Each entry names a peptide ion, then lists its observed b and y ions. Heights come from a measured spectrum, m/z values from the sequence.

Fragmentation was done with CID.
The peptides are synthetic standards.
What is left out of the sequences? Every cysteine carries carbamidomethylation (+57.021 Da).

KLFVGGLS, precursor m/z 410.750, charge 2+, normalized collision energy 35
<peaks>
mz 219.134 abund 3 y2
mz 242.186 abund 8 b2
mz 276.155 abund 2 y3
mz 333.177 abund 32 y4
mz 358.229 abund 18 b7^2
mz 389.255 abund 19 b3
mz 432.245 abund 20 y5
mz 488.323 abund 39 b4
mz 545.345 abund 6 b5
mz 579.314 abund 13 y6
mz 602.366 abund 12 b6
mz 692.398 abund 1 y7
mz 715.450 abund 100 b7
</peaks>

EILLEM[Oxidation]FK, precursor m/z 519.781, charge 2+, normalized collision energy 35
<peaks>
mz 243.134 abund 16 b2
mz 294.181 abund 7 y2
mz 342.175 abund 4 y5^2
mz 356.218 abund 11 b3
mz 398.717 abund 40 y6^2
mz 441.217 abund 40 y3
mz 455.259 abund 8 y7^2
mz 469.302 abund 23 b4
mz 570.259 abund 100 y4
mz 598.345 abund 6 b5
mz 683.343 abund 46 y5
mz 796.427 abund 30 y6
mz 892.448 abund 2 b7
</peaks>

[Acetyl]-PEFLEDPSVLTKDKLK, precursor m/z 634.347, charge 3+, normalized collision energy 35
<peaks>
mz 269.113 abund 14 b2
mz 388.292 abund 7 y3
mz 416.182 abund 29 b3
mz 529.266 abund 17 b4
mz 564.853 abund 19 y10^2
mz 622.366 abund 23 y11^2
mz 658.308 abund 2 b5
mz 686.888 abund 100 y12^2
mz 743.430 abund 75 y13^2
mz 816.964 abund 86 y14^2
mz 881.485 abund 27 y15^2
</peaks>

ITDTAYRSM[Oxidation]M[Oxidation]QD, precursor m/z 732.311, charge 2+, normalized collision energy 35
<peaks>
mz 215.139 abund 5 b2
mz 262.103 abund 4 y2
mz 330.166 abund 8 b3
mz 409.139 abund 25 y3
mz 431.214 abund 11 b4
mz 454.727 abund 1 b8^2
mz 502.251 abund 35 b5
mz 517.208 abund 1 y8^2
mz 528.245 abund 6 b9^2
mz 556.174 abund 11 y4
mz 567.731 abund 3 y9^2
mz 601.763 abund 11 b10^2
mz 625.245 abund 27 y10^2
mz 643.206 abund 61 y5
mz 665.314 abund 100 b6
mz 675.769 abund 64 y11^2
mz 799.307 abund 70 y6
mz 821.415 abund 88 b7
mz 908.447 abund 20 b8
mz 962.371 abund 93 y7
mz 1033.408 abund 31 y8
mz 1055.483 abund 37 b9
mz 1134.455 abund 21 y9
mz 1202.518 abund 23 b10
mz 1249.482 abund 19 y10
mz 1350.530 abund 3 y11
</peaks>

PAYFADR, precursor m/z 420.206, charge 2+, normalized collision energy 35
<peaks>
mz 169.097 abund 28 b2
mz 175.119 abund 7 y1
mz 290.146 abund 2 y2
mz 332.160 abund 15 b3
mz 336.161 abund 2 y5^2
mz 361.183 abund 15 y3
mz 479.229 abund 4 b4
mz 508.251 abund 40 y4
mz 550.266 abund 2 b5
mz 665.293 abund 7 b6
mz 671.315 abund 100 y5
mz 742.352 abund 26 y6
</peaks>

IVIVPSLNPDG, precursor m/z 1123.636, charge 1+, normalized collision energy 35
<peaks>
mz 402.162 abund 1 y4
mz 522.365 abund 3 b5
mz 609.397 abund 6 b6
mz 699.331 abund 100 y7
mz 722.481 abund 16 b7
mz 798.399 abund 38 y8
mz 836.524 abund 59 b8
mz 911.483 abund 13 y9
mz 933.577 abund 3 b9
mz 1010.552 abund 5 y10
mz 1048.604 abund 44 b10
</peaks>

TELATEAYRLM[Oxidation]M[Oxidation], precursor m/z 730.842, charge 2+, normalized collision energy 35
<peaks>
mz 231.098 abund 13 b2
mz 313.089 abund 40 y2
mz 344.182 abund 15 b3
mz 415.219 abund 16 b4
mz 426.173 abund 47 y3
mz 473.212 abund 1 y7^2
mz 516.266 abund 12 b5
mz 518.259 abund 5 b9^2
mz 523.736 abund 3 y8^2
mz 559.254 abund 3 y9^2
mz 574.801 abund 4 b10^2
mz 582.274 abund 100 y4
mz 615.797 abund 43 y10^2
mz 645.309 abund 21 b6
mz 648.319 abund 25 b11^2
mz 680.318 abund 10 y11^2
mz 716.346 abund 24 b7
mz 745.337 abund 91 y5
mz 816.374 abund 78 y6
mz 879.409 abund 30 b8
mz 945.417 abund 49 y7
mz 1035.510 abund 93 b9
mz 1046.464 abund 58 y8
mz 1117.502 abund 27 y9
mz 1148.595 abund 96 b10
mz 1230.586 abund 12 y10
mz 1295.630 abund 49 b11
</peaks>

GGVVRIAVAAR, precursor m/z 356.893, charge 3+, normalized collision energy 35
<peaks>
mz 115.050 abund 2 b2
mz 159.100 abund 2 y3^2
mz 208.634 abund 12 y4^2
mz 214.119 abund 13 b3
mz 235.148 abund 3 b5^2
mz 244.153 abund 5 y5^2
mz 246.156 abund 10 y2
mz 291.690 abund 8 b6^2
mz 300.695 abund 3 y6^2
mz 313.187 abund 41 b4
mz 317.193 abund 39 y3
mz 327.208 abund 55 b7^2
mz 376.742 abund 32 b8^2
mz 378.746 abund 23 y7^2
mz 412.261 abund 13 b9^2
mz 416.262 abund 63 y4
mz 428.280 abund 100 y8^2
mz 469.288 abund 9 b5
mz 477.814 abund 36 y9^2
mz 487.299 abund 10 y5
mz 582.372 abund 4 b6
mz 600.383 abund 2 y6
mz 653.409 abund 10 b7
mz 752.478 abund 1 b8
</peaks>